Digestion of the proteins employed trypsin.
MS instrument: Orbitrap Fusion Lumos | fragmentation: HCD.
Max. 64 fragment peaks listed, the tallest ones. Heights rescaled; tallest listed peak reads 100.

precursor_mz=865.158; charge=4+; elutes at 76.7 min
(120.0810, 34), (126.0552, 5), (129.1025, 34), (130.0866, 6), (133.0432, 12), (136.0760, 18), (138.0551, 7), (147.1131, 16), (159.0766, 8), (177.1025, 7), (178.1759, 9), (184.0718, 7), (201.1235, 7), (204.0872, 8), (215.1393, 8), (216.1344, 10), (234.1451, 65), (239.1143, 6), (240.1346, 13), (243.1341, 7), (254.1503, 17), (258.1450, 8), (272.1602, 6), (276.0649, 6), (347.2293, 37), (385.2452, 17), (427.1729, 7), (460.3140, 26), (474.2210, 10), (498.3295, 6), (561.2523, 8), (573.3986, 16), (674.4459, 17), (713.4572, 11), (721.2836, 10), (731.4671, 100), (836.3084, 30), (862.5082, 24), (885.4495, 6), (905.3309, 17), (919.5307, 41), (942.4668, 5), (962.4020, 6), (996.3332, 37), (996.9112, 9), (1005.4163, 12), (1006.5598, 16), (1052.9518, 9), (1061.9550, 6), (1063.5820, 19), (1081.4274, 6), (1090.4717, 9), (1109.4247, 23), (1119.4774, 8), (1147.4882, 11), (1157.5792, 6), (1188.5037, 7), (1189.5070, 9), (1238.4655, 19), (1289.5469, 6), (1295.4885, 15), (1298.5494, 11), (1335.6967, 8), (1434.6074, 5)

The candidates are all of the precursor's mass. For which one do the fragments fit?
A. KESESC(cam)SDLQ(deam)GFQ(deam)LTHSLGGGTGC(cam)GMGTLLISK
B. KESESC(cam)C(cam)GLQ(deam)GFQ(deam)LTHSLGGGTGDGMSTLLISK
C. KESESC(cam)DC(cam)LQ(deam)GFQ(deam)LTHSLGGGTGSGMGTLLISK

Pick C, KESESC(cam)DC(cam)LQ(deam)GFQ(deam)LTHSLGGGTGSGMGTLLISK.

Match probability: 99%
What each peak is:
y7: 731.47
y2: 234.15
y9: 919.53
b8: 996.33
y3: 347.23
y1-H2O: 129.10
imm F: 120.08
b7: 836.31
y4: 460.31
y8: 862.51
b9: 1109.42
y11: 1063.58
b10: 1238.47
internal GTL-H2O: 254.15
y6: 674.45
internal GTLL: 385.25
y10: 1006.56
y1: 147.11
y5: 573.40
b11: 1295.49
b2-H2O: 240.13
b17^2: 1005.42
imm C(cam): 133.04
b21^2: 1147.49
y7-H2O: 713.46
b25^2: 1298.55
b4: 474.22
b6: 721.28
y2-H2O: 216.13
b17-NH3^2: 996.91
b18-H2O^2: 1052.95
b22-NH3^2: 1189.51
b19^2: 1090.47
b5: 561.25
internal LT: 215.14
internal GT: 159.08
b2: 258.15
y15: 1335.70
internal LQ(deam): 243.13
internal SL: 201.12
internal GTL: 272.16
b18^2: 1061.96
b25-H2O^2: 1289.55
internal C(cam)D: 276.06
a9: 1081.43
internal TH: 239.11
y1-NH3: 130.09
b28^3: 962.40